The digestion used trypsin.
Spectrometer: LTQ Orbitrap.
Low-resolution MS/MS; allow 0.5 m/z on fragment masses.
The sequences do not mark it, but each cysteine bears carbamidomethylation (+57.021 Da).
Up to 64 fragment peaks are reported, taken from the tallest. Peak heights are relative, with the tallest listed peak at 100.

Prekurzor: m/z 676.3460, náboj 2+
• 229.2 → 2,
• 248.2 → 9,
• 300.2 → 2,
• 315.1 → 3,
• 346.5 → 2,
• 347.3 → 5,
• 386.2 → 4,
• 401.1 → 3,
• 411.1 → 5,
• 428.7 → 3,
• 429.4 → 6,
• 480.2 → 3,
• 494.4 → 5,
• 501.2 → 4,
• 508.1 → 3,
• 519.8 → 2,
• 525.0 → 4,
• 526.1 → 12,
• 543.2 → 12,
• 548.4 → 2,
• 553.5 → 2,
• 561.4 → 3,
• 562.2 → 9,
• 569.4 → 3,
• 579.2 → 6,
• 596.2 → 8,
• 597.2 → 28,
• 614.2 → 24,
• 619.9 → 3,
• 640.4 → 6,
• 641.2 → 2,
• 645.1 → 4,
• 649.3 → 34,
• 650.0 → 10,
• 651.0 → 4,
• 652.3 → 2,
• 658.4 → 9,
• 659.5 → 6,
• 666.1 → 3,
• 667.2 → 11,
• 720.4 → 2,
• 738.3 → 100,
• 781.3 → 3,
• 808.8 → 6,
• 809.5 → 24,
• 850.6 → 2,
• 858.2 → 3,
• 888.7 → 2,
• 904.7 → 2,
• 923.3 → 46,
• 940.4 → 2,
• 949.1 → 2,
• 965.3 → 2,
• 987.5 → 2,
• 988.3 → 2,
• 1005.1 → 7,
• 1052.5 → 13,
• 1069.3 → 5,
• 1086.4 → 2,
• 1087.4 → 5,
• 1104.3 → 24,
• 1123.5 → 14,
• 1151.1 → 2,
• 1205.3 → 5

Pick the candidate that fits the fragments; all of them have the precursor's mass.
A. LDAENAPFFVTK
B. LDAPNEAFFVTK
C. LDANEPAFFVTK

Answer: A

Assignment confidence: confident, 99%
Explained peaks:
m/z 738.3: y6
m/z 923.3: y8
m/z 597.2: b6-NH3
m/z 1104.3: b10
m/z 614.2: b6
m/z 809.5: y7
m/z 1123.5: y10
m/z 1052.5: y9
m/z 526.1: b5-NH3
m/z 543.2: b5
m/z 667.2: precursor-H2O++
m/z 562.2: y10++
m/z 248.2: y2
m/z 596.2: b6-H2O
m/z 347.3: y3
m/z 411.1: b4-H2O
m/z 494.4: y4
m/z 1087.4: b10-NH3
m/z 525.0: b5-H2O
m/z 619.9: y11++
m/z 401.1: a4
m/z 720.4: y6-H2O
m/z 987.5: b9-H2O
m/z 229.2: b2
m/z 1086.4: b10-H2O
m/z 300.2: b3